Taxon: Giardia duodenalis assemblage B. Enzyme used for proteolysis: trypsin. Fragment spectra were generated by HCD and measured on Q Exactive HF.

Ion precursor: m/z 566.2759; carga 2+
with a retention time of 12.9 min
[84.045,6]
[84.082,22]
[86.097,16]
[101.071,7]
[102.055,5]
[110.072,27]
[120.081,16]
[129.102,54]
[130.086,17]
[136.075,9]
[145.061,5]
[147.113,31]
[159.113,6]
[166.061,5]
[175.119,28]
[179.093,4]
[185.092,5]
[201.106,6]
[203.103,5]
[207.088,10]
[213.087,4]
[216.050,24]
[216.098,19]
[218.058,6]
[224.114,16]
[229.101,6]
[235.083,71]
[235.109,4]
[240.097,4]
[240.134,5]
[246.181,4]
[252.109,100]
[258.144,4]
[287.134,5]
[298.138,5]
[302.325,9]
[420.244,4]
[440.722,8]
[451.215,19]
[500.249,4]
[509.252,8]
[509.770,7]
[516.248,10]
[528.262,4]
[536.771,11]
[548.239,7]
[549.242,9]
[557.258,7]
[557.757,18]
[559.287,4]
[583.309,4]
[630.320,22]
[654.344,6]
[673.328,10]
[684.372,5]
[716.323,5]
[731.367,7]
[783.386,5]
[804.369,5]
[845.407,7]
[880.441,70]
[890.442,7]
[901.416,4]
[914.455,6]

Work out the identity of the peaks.
y1+ +K 147.11 | y2+ +V 246.18 | y4+ +SS 420.24 | y5+ +Y 583.31 | y6+ +A 654.34 | y7+ +E 783.39 | y8+ +P 880.44 | y8++ 440.72 | y9++ +H 509.25 | b2+ +NH 252.11 | b5+ +PEA 549.24 | y1-H2O+ 129.10 | y1-NH3+ 130.09 | y9-H2O++ 500.25 | b2-NH3+ 235.08 | a2+ 224.11 | p-NH3++ 557.76 | int AY 235.11 | int PEA 298.14 | int PEAYS 548.24 | immonium E-H2O 84.05 | immonium K-NH3 84.08 | immonium E 102.06 | immonium H 110.07 | immonium Y 136.08

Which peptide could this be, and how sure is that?
NHPEAYSSVK (0.99)
Further peaks fit a co-eluting peptide: SGAANTPTAEGR/2 at m/z 566.27, with b2+ 145.06 | y1+ 175.12 | b3+ 216.10 | b4+ 287.13 | y6+ 630.32 | y7+ 731.37 | y8+ 845.41